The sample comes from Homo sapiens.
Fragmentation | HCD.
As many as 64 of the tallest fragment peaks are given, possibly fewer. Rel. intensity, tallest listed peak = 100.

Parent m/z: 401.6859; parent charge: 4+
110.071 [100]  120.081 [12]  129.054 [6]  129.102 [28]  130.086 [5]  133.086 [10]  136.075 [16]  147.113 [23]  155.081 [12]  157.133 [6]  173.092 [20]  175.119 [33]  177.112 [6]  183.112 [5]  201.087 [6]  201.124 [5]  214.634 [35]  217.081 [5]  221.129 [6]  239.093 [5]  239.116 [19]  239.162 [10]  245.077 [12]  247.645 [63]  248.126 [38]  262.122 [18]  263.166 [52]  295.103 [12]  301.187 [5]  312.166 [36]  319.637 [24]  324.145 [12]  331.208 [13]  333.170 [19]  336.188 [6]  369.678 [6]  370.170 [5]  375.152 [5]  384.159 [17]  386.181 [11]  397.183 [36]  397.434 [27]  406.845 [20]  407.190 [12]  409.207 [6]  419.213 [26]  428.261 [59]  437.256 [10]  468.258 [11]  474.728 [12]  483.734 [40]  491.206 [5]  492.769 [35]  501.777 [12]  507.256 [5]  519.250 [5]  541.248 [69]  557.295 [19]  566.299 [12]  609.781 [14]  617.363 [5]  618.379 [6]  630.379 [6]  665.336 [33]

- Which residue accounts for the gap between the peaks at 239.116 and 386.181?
  A gap of 147.065 fits phenylalanine (F), residue mass 147.068.

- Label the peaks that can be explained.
  175.12 [y1]; 247.65 [y3^2]; 312.17 [y4^2]; 369.68 [y5^2]; 419.21 [y6^2]; 483.73 [y7^2]; 541.25 [y8^2]; 609.78 [y9^2]; 239.12 [b2]; 386.18 [b3]; 262.12 [b4^2]; 319.64 [b5^2]; 384.16 [b6^2]; 491.21 [b8^2]; 474.73 [y7-H2O^2]; 375.15 [b6-H2O^2]; 397.18 [precursor-H2O^4]; 217.08 [internal-DE-CO]; 245.08 [internal-DE]; 110.07 [immonium H]; 120.08 [immonium F]; 136.08 [immonium Y]; 397.43 [precursor-H2O^4 13C]

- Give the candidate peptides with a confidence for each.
    HTFHDEVDEYRR - 0.99

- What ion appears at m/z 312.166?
  m/z 312.166 corresponds to y4^2, i.e. the last 4 residues (EYRR), charge 2+.

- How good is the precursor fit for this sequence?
  With a calculated m/z of 401.6867, the error comes to -1.9 ppm.